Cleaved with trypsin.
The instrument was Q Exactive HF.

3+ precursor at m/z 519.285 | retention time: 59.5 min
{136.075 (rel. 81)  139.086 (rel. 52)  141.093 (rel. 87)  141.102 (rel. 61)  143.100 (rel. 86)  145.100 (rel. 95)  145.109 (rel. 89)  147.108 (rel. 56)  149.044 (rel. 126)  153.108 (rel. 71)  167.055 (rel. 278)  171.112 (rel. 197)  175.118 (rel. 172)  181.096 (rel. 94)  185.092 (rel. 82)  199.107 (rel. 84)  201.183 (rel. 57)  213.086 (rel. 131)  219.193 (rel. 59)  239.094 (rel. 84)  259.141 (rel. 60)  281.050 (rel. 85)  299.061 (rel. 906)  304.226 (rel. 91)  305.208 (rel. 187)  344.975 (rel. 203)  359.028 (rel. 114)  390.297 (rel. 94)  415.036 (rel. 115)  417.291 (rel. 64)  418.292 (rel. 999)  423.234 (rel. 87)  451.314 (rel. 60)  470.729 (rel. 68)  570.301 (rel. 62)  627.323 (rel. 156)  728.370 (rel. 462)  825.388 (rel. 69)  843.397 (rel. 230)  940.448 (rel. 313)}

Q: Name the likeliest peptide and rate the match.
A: {"(itraq8)-IPTPDTGFFTR": "99%"}

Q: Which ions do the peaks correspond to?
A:
| m/z | ion |
|---|---|
| 171.11 | internal PT-CO |
| 175.12 | y(1) |
| 181.10 | internal PT-H2O |
| 185.09 | internal PD-CO |
| 199.11 | internal PT |
| 213.09 | internal PD |
| 259.14 | y(2)-NH3 |
| 390.30 | a(1) |
| 418.29 | b(1) |
| 423.23 | y(3) |
| 470.73 | y(8)²⁺ |
| 570.30 | y(4) |
| 627.32 | y(5) |
| 728.37 | y(6) |
| 825.39 | y(7)-H2O |
| 843.40 | y(7) |
| 940.45 | y(8) |

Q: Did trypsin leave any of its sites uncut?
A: The peptide contains none.

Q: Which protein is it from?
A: Violaxanthin de-epoxidase (WVDE, Q9AU61), residues 244 to 254; it is shared, with other genes numbering 1.

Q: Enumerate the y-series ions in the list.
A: y1, y3, y4, y5, y6, y7 and y8.